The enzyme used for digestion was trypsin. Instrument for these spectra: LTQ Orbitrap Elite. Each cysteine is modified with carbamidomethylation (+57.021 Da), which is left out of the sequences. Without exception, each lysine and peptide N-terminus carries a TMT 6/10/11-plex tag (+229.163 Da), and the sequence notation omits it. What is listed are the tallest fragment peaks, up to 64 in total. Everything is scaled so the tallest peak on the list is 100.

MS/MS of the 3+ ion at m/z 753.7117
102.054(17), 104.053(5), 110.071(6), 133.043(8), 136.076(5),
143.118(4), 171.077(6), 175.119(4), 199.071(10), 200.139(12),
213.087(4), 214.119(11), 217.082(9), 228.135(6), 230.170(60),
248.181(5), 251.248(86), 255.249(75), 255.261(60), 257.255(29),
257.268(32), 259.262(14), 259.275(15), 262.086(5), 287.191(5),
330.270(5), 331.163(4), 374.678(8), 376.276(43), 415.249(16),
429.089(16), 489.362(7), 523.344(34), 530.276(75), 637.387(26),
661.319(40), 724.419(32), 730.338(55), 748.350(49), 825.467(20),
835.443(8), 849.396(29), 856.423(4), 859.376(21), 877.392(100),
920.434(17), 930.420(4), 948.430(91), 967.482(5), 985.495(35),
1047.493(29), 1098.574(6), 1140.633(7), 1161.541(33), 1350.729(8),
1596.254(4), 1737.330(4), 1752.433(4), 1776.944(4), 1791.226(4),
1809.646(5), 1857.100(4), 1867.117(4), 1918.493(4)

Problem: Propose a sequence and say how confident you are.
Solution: GQDMSEAVNICTSNFK - 0.99

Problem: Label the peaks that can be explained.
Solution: 102.054: E immonium, 104.053: M immonium, 133.043: C(cam) immonium, 199.071: SE-H2O internal, 200.139: NI-CO internal, 214.119: VN internal, 217.082: SE internal, 228.135: NI internal, 230.170: tag ion, 262.086: CT internal, 287.191: b1, 376.276: y1, 415.249: b2, 523.344: y2, 530.276: b3, 637.387: y3, 661.319: b4, 724.419: y4, 730.338: b5-H2O, 748.350: b5, 825.467: y5, 849.396: a6, 856.423: y13-H2O²⁺, 859.376: b6-H2O, 877.392: b6, 920.434: a7, 930.420: b7-H2O, 948.430: b7, 967.482: y6-H2O, 985.495: y6, 1047.493: b8, 1098.574: y7, 1161.541: b9

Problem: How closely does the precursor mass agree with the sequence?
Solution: By calculation the m/z is 753.7098, which means an error of +2.5 ppm.

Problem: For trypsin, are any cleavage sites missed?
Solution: No missed cleavages.